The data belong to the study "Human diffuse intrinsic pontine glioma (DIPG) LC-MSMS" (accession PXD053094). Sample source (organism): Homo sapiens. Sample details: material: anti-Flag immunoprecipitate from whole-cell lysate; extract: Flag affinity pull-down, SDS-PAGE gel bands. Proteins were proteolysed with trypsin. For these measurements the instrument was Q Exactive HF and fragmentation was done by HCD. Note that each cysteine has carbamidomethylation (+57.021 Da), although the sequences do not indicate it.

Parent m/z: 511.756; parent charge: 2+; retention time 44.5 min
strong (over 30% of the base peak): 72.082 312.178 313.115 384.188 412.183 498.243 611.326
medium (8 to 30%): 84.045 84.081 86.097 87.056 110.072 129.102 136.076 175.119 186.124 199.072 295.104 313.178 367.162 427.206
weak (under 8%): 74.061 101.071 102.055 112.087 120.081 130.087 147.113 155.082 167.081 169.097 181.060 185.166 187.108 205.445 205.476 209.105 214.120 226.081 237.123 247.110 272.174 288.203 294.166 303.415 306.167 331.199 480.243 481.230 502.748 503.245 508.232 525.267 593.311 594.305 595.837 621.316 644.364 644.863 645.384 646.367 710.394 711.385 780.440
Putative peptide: [Gln->pyro-Glu]-QSNVIADHR
Assignment confidence: 0.99
PTMs: cyclisation to pyroglutamate on the N-terminus
Elemental formula: C42H67N15O15
Calculated monoisotopic mass: 1021.4941 Da
Explained intensity: 78%
From protein: YLP motif-containing protein 1 (YLPM1, P49750)
Species: Homo sapiens
Neutral mass: 1021.497 Da
Identified fragments: {"y2": 312.178, "y5": 611.326, "y4": 498.243, "b3": 313.115, "a4": 384.188, "b4": 412.183, "Imm-V": 72.082, "y1": 175.119, "Imm-L/I": 86.097, "b3-H2O": 295.104, "y3": 427.206, "Imm-H": 110.072, "b2": 199.072, "NV-CO internal": 186.124, "a1": 84.045, "Imm-N": 87.056, "y5(2+)": 306.167, "y6": 710.394, "y5-NH3": 594.305, "Imm-R-NH3": 112.087, "b2-H2O": 181.060, "b5": 525.267, "Imm-Q": 101.071, "y5-H2O": 593.311, "precursor-NH3(2+)": 503.245, "precursor-H2O(2+)": 502.748, "NV internal": 214.120, "y2-H2O": 294.166}